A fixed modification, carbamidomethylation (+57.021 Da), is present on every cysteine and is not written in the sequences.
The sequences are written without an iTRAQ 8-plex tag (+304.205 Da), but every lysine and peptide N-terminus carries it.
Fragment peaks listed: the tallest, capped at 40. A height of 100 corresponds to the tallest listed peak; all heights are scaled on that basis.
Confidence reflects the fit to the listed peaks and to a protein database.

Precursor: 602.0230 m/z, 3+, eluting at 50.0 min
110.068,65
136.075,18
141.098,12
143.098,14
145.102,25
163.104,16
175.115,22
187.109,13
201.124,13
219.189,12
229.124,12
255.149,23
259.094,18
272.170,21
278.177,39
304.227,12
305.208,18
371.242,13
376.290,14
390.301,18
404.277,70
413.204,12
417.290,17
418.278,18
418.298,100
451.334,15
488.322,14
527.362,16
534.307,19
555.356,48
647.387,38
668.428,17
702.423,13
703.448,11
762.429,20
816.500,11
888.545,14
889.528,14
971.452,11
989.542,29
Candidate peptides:
* LHLFNLDIYVPR (high, 99%)
Mods: only the fixed ones; Formula: C79[13C]7H134N21[15N]O20; Theoretical neutral mass: 1803.0350 Da; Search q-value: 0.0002; Measured neutral mass: 1803.047 Da
Annotation: 272.170 is y2 | 371.242 is y3 | 534.307 is y4 | 647.387 is y5 | 762.429 is y6 | 989.542 is y8 | 418.298 is b1 | 555.356 is b2 | 278.177 is b2²⁺ | 668.428 is b3 | 255.149 is y2-NH3 | 390.301 is a1 | 527.362 is a2 | 110.068 is immonium H | 136.075 is immonium Y

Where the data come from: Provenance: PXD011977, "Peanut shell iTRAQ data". The sample originates from Arachis hypogaea. Experimental condition: run type: fraction series; material: shell; extract: high-pH reversed-phase peptide fraction; itraq channels: mixed treatment conditions. Proteolysis was carried out with trypsin. MS/MS acquired on TripleTOF 5600.